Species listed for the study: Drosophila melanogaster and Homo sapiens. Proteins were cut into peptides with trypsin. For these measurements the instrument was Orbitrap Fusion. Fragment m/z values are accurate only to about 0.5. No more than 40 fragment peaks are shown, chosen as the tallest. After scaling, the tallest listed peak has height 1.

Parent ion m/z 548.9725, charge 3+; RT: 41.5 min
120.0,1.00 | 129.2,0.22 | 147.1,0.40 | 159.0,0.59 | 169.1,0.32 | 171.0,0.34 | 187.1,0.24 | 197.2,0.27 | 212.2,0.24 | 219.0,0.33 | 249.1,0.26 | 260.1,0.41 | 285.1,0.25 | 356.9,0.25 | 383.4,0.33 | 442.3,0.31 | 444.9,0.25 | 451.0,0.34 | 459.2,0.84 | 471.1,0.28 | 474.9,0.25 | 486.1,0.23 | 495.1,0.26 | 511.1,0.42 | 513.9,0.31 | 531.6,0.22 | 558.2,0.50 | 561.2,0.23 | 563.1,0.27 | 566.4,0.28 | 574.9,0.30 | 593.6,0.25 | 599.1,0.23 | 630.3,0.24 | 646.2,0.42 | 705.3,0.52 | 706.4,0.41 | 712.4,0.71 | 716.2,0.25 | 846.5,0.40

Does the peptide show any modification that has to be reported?
None to report.

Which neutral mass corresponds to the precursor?
1643.896 Da, the result of (m/z minus 1.00728) times 3.

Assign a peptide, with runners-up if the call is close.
{"QPIEMLVEFVGAALK": 0.99}

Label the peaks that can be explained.
F immonium at 120.0; y(1) at 147.1; y(2) at 260.1; y(5) at 459.2; b(8)++ at 471.1; y(6) at 558.2; b(10)++ at 593.6; b(5) at 599.1; y(7) at 705.3; b(6) at 712.4

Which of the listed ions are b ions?
b5, b6, b8 and b10.

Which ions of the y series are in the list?
y1, y2, y5, y6 and y7.

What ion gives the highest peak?
The ion F immonium accounts for m/z 120.0: the immonium ion of phenylalanine.

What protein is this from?
Serine/threonine-protein kinase ATM (tefu, Q5EAK6, Drosophila melanogaster), residues 765 to 779 (shared; other genes: 1).